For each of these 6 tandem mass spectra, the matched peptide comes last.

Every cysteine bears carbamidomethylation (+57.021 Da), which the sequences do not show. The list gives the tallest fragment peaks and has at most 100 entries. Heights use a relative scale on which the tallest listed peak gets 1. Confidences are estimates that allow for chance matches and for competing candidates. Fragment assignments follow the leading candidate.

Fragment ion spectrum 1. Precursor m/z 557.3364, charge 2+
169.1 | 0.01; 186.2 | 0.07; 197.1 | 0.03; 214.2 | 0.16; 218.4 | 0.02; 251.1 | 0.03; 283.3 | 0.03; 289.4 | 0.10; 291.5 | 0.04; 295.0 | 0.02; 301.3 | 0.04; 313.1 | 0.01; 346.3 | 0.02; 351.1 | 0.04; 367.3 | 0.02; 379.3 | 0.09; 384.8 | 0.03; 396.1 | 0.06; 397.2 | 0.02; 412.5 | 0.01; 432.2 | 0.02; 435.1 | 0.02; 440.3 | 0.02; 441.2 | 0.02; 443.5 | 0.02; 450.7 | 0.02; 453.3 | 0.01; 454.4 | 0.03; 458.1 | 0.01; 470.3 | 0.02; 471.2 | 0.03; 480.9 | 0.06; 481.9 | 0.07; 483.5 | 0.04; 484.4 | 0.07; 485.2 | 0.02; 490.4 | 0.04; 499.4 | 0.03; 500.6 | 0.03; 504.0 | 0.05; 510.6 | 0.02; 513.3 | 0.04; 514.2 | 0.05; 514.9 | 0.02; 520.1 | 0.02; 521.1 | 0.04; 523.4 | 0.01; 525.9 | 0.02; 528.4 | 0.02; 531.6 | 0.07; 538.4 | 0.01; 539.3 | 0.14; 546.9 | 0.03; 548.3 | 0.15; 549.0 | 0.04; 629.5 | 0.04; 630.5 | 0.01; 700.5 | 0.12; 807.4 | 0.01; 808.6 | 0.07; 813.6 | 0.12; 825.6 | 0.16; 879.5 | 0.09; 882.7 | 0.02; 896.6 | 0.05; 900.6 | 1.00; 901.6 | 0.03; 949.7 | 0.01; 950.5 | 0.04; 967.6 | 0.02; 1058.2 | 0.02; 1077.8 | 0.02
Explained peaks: y3 +AAK (289.4), y6 +NIL (629.5), y7 +A (700.5), y8 +L (813.6), y9 +S (900.6), b2 +NV (214.2), b3 +S (301.3), b8 (825.6), b9 +A (896.6), b10 +A (967.6), b2-NH3 (197.1), b3-H2O (283.3), b8-NH3 (808.6), b9-NH3 (879.5), a2 (186.2), precursor-H2O 2+ (548.3), y6 M+1 (630.5), y9 M+1 (901.6)
Top hit: NVSLANILAAK
Probability: 99%

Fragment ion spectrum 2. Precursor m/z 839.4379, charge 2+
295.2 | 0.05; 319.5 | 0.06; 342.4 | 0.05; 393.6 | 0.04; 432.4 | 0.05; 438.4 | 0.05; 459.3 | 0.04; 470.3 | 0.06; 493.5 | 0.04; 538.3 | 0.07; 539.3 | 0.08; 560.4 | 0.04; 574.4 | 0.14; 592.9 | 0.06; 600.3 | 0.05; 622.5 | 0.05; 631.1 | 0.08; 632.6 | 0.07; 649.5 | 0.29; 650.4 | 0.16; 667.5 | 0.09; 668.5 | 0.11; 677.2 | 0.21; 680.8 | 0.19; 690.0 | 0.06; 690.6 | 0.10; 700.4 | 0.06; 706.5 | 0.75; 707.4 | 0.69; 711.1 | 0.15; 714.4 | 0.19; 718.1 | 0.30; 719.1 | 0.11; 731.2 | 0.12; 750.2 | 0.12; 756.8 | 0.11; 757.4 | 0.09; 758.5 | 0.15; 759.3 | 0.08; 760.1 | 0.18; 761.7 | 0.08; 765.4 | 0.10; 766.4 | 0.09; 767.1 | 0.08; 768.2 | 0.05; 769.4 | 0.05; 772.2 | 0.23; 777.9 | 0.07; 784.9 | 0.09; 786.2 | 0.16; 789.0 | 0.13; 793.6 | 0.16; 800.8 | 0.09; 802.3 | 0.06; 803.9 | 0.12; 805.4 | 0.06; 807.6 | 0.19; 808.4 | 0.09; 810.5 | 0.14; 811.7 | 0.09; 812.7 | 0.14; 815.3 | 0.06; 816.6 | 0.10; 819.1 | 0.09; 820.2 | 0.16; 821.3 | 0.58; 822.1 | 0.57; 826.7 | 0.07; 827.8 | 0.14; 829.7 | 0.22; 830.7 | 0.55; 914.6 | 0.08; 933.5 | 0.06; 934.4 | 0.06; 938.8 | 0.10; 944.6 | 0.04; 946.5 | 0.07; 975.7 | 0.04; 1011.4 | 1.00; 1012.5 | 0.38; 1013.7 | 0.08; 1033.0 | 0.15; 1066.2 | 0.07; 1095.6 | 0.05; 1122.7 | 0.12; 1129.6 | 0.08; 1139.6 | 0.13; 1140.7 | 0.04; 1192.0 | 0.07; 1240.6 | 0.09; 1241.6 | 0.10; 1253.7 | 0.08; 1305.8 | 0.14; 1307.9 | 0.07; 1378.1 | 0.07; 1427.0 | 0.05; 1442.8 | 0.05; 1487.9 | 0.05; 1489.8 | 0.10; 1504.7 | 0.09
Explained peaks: y6 (714.4), y8 +TV (914.6), y9 +P (1011.4), y10 +Q (1139.6), y11 +T (1240.6), y13 2+ +GH (718.1), y15 2+ +AT (803.9), b6 (539.3), b7 +Q (667.5), b13 (1305.8), y4-NH3 (470.3), y10-NH3 (1122.7), b10-H2O (946.5), precursor-H2O 2+ (830.7), y9 M+1 (1012.5), y10 M+1 (1140.7)
Top hit: AATGHTQPTVVQNPTR
Probability: 99%

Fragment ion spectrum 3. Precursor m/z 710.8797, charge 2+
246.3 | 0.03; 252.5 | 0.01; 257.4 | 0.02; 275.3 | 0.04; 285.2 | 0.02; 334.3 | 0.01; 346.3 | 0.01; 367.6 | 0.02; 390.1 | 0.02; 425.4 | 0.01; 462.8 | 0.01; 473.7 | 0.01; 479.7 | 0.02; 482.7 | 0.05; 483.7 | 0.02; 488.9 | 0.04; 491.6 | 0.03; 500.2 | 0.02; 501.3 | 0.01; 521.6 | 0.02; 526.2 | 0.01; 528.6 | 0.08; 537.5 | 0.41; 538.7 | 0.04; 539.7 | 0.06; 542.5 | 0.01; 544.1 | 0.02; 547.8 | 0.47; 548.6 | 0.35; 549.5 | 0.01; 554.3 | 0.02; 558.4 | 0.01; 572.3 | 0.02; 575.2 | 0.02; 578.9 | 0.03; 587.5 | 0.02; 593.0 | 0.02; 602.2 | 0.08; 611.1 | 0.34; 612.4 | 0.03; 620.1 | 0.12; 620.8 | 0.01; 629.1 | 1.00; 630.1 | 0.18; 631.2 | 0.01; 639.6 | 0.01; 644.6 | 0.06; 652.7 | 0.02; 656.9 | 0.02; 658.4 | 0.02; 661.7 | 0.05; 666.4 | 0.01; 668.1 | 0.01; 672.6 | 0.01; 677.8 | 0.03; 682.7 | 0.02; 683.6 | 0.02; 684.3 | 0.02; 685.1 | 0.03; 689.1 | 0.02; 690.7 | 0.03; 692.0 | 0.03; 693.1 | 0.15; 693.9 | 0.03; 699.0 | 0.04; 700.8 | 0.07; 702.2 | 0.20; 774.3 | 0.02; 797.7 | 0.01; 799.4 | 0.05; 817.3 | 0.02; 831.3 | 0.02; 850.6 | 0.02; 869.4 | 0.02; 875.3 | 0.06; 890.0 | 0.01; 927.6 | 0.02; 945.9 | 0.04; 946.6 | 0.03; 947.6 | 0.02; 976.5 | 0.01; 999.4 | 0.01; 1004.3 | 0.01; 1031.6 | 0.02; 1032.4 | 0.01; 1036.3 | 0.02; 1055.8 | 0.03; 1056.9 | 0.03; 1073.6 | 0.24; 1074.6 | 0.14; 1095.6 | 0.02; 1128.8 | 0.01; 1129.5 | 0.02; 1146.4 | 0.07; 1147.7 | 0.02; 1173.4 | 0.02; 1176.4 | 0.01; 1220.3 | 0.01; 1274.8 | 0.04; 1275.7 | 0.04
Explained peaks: y2 +KK (275.3), y9 2+ (488.9), y10 +P (1073.6), y10 2+ (537.5), y11 2+ +F (611.1), b11 (1146.4), b12 +K (1274.8), y10 M+1 (1074.6)
Top hit: VTFPTGNSVQDKK
Probability: 99%

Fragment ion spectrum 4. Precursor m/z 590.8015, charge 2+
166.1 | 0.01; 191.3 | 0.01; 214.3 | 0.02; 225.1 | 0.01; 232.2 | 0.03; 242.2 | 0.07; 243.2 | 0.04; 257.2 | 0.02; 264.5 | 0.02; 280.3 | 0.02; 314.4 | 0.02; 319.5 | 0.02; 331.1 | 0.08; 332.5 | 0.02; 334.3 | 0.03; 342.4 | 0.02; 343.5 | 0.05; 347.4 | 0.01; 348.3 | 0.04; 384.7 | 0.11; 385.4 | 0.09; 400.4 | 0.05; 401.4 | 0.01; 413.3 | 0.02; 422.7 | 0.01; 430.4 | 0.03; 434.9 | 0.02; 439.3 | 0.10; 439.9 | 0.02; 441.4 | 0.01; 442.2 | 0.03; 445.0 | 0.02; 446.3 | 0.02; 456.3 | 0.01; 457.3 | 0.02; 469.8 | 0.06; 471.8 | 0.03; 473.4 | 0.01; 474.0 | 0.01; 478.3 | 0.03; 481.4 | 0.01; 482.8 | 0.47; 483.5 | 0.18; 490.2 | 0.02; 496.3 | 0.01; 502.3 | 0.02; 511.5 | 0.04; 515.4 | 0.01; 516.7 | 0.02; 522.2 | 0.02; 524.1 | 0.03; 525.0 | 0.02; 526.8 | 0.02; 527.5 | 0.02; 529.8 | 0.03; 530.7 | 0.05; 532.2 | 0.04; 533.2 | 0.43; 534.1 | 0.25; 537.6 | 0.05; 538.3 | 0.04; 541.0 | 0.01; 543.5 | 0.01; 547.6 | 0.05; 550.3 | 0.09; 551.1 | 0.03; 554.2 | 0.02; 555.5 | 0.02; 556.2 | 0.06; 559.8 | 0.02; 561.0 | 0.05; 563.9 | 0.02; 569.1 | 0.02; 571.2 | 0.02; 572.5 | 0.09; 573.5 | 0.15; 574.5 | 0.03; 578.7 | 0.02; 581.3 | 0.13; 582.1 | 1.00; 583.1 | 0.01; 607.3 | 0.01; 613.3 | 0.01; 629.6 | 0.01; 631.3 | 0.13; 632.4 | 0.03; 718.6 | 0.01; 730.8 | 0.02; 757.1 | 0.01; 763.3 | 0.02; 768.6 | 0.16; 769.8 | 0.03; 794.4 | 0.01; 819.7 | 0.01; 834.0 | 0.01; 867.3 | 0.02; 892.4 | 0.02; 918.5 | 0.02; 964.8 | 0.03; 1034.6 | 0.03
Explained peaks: y3 +PVK (343.5), y4 +G (400.4), y7 +GSS (631.3), y8 +H (768.6), y8 2+ (384.7), y10 +PV (964.8), y10 2+ (482.8), y11 2+ +T (533.2), b4 (413.3), b5 +H (550.3), b11 (1034.6), a4 (385.4), precursor-H2O 2+ (582.1), y4 M+1 (401.4), y7 M+1 (632.4), y8 M+1 (769.8)
Top hit: DTPVHGSSGPVK
Probability: 99%

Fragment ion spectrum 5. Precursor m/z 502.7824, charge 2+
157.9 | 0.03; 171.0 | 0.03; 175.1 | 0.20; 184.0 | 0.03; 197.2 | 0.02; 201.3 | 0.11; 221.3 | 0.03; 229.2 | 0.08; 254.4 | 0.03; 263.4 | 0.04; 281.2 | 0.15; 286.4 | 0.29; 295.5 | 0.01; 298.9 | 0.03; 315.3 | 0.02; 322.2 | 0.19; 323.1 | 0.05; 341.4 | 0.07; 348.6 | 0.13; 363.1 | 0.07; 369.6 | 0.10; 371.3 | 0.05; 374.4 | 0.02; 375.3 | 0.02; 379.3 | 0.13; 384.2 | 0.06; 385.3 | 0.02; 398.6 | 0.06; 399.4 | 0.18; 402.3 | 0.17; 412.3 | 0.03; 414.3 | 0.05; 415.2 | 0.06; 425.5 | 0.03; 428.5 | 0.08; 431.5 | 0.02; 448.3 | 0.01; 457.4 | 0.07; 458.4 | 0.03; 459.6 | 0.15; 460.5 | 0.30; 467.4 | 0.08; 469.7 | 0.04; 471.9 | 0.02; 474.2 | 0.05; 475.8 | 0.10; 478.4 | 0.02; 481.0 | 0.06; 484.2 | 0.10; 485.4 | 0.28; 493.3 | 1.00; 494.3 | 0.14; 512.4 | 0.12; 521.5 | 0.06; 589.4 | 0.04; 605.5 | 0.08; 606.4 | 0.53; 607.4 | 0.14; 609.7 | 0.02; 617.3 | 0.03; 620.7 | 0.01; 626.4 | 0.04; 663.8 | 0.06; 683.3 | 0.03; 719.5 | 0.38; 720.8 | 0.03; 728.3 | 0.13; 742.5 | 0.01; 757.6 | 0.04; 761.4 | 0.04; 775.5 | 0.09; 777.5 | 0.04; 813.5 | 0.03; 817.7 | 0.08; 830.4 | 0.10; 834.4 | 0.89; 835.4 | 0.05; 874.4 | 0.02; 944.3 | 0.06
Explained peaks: y1 +R (175.1), y2 +F (322.2), y3 +G (379.3), y4 +N (493.3), y5 +L (606.4), y6 +I (719.5), y7 +D (834.4), y8 2+ +V (467.4), b3 +AVD (286.4), b4 +I (399.4), b5 +L (512.4), b6 +N (626.4), b7 +G (683.3), b8 +F (830.4), y5-NH3 (589.4), b8-NH3 (813.5), y4 M+1 (494.3), y5 M+1 (607.4), y7 M+1 (835.4)
Top hit: AVDILNGFR
Probability: 99%

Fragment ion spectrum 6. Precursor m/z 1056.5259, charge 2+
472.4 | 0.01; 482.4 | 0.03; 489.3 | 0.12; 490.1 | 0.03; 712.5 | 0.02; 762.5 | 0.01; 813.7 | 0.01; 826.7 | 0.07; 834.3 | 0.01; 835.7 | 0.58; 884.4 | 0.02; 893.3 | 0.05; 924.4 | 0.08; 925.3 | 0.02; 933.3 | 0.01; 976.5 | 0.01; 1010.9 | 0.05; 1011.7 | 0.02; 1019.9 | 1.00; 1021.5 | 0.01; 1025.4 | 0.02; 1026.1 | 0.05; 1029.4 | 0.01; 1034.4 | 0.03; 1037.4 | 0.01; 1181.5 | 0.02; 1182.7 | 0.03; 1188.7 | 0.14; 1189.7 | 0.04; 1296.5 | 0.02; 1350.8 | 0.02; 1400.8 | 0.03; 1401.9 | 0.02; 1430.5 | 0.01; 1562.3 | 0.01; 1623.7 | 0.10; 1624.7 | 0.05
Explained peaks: y4 (489.3), y7 +GTD (762.5), y11 (1188.7), y13 +PD (1400.8), y15 2+ +IR (835.7), y16 2+ +D (893.3), b6 (712.5), b8 +PD (924.4), b12 (1350.8), b15 +GTD (1623.7), y15-H2O 2+ (826.7), b8 M+1 (925.3), y11 M+1 (1189.7), y13 M+1 (1401.9), b15 M+1 (1624.7)
Top hit: [-17.0265]-QTDDIRPDLVTIGTDGAWR
Probability: 90%

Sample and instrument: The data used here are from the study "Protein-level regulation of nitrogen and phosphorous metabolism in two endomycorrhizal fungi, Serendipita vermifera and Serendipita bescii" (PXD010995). This one is from Serendipita vermifera MAFF 305830. The proteins had been digested by trypsin. Fragment m/z values are accurate only to about 0.5.